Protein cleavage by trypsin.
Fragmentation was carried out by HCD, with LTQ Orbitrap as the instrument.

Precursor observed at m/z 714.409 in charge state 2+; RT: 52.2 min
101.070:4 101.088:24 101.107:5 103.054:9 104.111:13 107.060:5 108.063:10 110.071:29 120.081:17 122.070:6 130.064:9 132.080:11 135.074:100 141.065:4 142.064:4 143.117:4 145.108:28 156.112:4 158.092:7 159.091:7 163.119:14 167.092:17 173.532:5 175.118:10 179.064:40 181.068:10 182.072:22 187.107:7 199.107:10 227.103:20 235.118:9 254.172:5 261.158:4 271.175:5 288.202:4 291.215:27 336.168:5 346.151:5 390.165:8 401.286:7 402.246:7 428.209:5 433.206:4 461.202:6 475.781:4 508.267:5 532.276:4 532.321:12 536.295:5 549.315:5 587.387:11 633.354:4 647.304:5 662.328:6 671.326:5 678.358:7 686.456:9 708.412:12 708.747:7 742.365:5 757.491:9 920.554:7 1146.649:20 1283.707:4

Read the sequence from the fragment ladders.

Precursor m/z 714.409 at 2+ works out to 1426.803 Da neutral mass.

y-ion ladder, read starting at the C-terminus, from H2O plus a proton (19.018):
y1 175.118: +156.100 = R
y2 288.202: +113.084 = L/I
y3 401.286: +113.084 = L/I
y5 587.387: +186.101 = a gap that could be S + V
y6 686.456: +99.069 = V
y7 757.491: +71.035 = A
y8 920.554: +163.063 = Y
y10 1146.649: +226.095 = a gap that could be E + P
Beyond the last y ion, up to the whole peptide (MH+): 281.16 = H with the terminal +144.10

Series: b; read from: N-terminus; start: a proton (1.007):
b 508.267: +507.260 = a stretch of undetermined residues
b 671.326: +163.059 = Y
b 742.365: +71.039 = A

These singly charged ions give only part of the sequence: [iTRAQ4plex]-H<gap 226.095>YAV<gap 186.101>LLR. L is written for L/I.

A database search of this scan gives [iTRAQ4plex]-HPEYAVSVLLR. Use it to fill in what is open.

Gap 226.095 -> PE (226.095)
Gap 186.101 -> SV (186.100)
Whole peptide: calculated 1426.805 Da, measured 1426.803.

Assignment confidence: very strong
Matched peaks: {"y1 +R": 175.118, "y2 +L": 288.202, "y3 +L": 401.286, "y5 +SV": 587.387, "y6 +V": 686.456, "y7 +A": 757.491, "y8 +Y": 920.554, "y10 +PE": 1146.649, "b3 +[iTRAQ4plex]-HPE": 508.267, "b4 +Y": 671.326, "b5 +A": 742.365, "y1-NH3": 158.092, "y2-NH3": 271.175, "a1": 254.172, "imm(H)": 110.071, "tag ion": 145.108}